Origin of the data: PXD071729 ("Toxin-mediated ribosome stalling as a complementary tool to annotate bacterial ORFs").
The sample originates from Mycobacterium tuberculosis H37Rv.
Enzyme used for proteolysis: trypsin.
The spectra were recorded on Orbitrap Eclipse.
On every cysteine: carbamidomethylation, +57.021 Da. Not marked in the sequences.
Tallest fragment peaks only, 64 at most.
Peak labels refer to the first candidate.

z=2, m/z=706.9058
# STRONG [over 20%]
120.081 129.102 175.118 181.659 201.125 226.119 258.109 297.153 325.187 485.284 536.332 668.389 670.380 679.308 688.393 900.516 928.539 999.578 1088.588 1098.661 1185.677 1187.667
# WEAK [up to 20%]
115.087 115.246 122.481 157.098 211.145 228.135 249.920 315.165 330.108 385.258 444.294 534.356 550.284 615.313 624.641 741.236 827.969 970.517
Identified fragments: immonium F 120.081, a2 129.102, b2 157.098, y1 175.118, b3 228.135, b4-H2O 297.153, b4 315.165, y3 385.258, y5 668.389, y7 928.539, y8 999.578, y9 1098.661, y10 1185.677
Candidate: GVASVAFLPWPLR (high)
Formula: C69H105N17O15; Calculated mass: 1411.7976 Da; Bonds covered: 8 of 12; Order not shown by the fragments: G1-V2, F7-L8, P9-W10, P11-L12